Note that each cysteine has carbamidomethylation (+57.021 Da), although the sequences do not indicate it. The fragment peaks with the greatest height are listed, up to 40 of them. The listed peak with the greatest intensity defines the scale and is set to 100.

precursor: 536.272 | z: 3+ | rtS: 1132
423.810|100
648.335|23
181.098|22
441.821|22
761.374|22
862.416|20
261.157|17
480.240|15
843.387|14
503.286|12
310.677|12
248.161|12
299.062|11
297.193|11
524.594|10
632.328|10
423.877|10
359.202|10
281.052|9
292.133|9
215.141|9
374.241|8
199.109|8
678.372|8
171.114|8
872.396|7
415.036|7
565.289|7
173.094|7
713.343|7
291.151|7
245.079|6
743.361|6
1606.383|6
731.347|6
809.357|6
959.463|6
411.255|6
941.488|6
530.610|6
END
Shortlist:
1) KKEDFPTEEELNK - 99%
Monoisotopic mass: 1605.7886 Da
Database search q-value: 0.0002
Precursor neutral mass: 1605.794 Da
Fragment ions:
* 261.16 = y2
* 374.24 = y3
* 480.24 = y8(2+)
* 503.29 = y4
* 632.33 = y5
* 648.34 = b5
* 731.35 = y12-NH3(2+)
* 743.36 = y6-H2O
* 761.37 = y6
* 862.42 = y7
* 959.46 = y8

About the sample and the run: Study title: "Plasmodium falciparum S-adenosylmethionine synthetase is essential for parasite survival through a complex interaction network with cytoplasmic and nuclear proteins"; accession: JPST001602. Sample details: organism: Plasmodium falciparum; strain: NF54; extract: streptavidin pull-down of biotinylated proteins; method: nanoLC-MS/MS Orbitrap Exploris 480 DDA positive mode. The protein sample was treated with trypsin for digestion. Fragmentation was carried out by HCD.